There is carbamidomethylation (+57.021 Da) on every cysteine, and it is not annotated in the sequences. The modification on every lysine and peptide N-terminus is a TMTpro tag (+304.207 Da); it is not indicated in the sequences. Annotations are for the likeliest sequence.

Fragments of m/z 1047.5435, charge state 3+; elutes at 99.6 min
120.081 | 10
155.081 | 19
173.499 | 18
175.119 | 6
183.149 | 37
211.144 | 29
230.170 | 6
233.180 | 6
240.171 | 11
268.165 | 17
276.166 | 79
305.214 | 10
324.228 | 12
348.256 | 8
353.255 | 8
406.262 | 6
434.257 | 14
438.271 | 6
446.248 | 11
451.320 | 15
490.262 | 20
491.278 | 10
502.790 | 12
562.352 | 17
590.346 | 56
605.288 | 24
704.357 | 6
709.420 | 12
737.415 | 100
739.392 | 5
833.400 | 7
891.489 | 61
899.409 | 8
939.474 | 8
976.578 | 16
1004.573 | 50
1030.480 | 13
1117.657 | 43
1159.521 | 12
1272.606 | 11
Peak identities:
y1 +R	175.119
y2 +T	276.166
y4 +VD	490.262
y5 +D	605.288
y6 +V	704.357
y7 +E	833.400
b1 +E	434.257
b2 +G	491.278
b3 +V	590.346
b4 +F	737.415
b6 +PG	891.489
b7 +L	1004.573
b8 +I	1117.657
y9-CH4SO	1030.480
y10-CH4SO	1159.521
y11-CH4SO	1272.606
a1	406.262
a3	562.352
a4	709.420
a7	976.578
int PG	155.081
int IP-CO	183.149
int IP	211.144
int PGL	268.165
int LIP	324.228
int PILN	438.271
imm(F)	120.081
whole tag	305.214
Candidates, best first:
1) EGVFPGLIPILNSYLENM(ox)EVDVDTR | 0.99
Chemical formula: C134[13C]7H223N31[15N]2O45S
Calculated monoisotopic mass: 3139.6072 Da
Matched intensity: 86%
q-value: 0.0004
Protein match: Glutamate--cysteine ligase catalytic subunit (Gclc, P19468)
Position in protein: 528-552
Measured neutral mass: 3139.609 Da
Order not shown by the fragments: P5-G6, P9-M18, V22-D23

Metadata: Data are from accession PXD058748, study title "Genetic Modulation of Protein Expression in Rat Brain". This one is from Rattus norvegicus. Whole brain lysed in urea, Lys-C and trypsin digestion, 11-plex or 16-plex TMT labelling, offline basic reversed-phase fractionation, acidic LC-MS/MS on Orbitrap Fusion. Experimental condition: material: whole brain. Proteins were cut into peptides with trypsin. Run on Orbitrap Fusion, fragmented with HCD.